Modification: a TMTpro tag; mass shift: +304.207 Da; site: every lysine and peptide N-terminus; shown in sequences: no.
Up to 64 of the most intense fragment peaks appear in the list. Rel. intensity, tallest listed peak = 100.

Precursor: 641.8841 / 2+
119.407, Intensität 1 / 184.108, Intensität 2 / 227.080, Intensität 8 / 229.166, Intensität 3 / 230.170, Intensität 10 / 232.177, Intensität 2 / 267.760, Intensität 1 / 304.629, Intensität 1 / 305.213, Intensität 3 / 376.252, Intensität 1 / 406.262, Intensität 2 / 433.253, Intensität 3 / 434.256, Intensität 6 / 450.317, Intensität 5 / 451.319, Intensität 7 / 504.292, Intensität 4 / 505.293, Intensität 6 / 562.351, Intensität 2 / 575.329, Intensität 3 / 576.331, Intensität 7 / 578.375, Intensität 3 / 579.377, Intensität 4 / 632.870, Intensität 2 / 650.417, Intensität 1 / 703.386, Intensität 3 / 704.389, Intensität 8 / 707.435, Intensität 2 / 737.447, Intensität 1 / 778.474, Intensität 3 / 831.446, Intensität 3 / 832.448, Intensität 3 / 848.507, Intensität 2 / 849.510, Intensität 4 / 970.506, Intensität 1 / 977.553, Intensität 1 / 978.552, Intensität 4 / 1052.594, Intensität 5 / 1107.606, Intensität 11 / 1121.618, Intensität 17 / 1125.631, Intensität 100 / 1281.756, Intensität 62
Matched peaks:
y1	451.319
y2	579.377
y4	707.435
y5	778.474
y6	849.510
b1	434.256
b2	505.293
b3	576.331
b5	704.389
b6	832.448
y2-17	562.351
a1	406.262
tag ion	305.213
Assignment: EAAAGQK, near certain
Molecular formula: C43[13C]14H97N11[15N]4O17
Theoretical neutral mass: 1281.7538 Da
Precursor mass error: -0.1 ppm
Share of listed intensity explained: 18%
Observed mass: 1281.754 Da
Order taken from the database: A4-G5

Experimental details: Experimental condition: organism: Rattus norvegicus; material: primary neurons. Proteins were subjected to digestion with trypsin. Note that the instrument was Orbitrap Exploris 480. Fragment peaks have been charge-reduced to 1+ wherever their charge could be determined.